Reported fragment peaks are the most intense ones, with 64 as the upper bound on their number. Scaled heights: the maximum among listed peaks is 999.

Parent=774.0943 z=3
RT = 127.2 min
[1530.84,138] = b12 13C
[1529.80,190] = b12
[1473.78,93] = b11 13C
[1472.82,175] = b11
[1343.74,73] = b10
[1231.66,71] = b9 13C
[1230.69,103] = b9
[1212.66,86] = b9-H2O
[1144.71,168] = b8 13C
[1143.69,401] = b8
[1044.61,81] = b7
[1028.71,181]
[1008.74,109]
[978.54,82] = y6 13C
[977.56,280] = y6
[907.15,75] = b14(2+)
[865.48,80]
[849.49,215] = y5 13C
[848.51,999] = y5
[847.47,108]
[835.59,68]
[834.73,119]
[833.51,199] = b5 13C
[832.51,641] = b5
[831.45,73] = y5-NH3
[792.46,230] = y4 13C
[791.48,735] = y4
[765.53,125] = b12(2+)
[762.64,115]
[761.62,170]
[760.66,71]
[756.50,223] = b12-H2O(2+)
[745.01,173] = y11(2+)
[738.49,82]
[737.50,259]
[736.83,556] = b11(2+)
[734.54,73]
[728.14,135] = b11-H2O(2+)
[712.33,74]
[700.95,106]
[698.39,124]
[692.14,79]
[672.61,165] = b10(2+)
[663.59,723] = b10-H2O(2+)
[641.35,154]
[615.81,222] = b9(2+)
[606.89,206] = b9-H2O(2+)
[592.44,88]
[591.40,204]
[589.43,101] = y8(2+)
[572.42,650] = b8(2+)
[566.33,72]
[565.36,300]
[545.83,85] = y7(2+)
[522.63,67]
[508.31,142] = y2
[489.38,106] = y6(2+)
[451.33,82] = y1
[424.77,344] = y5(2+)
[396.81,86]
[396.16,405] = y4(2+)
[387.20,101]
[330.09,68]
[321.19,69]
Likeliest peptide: [+304.2071]-VDIEAPDVSLEGPE[+57.0215]GK[+304.2071]
P(correct): 70%

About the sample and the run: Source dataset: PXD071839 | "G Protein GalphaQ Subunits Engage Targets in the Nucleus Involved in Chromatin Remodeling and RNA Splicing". The sample derives from Homo sapiens. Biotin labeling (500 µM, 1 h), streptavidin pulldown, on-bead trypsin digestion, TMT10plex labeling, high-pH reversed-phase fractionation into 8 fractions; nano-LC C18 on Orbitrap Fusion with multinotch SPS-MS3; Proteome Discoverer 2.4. The sample: strain: HEK293A; material: cells; extract: streptavidin pulldown of biotinylated proteins; multiplexed conditions: Galphaq(Q209L)-TurboID, Galphaq(wild type)-TurboID, TurboID-CaaX control. The proteins underwent trypsin digestion. Spectra from Orbitrap Fusion, fragmentation method CID. Fragment m/z values are accurate only to about 0.5.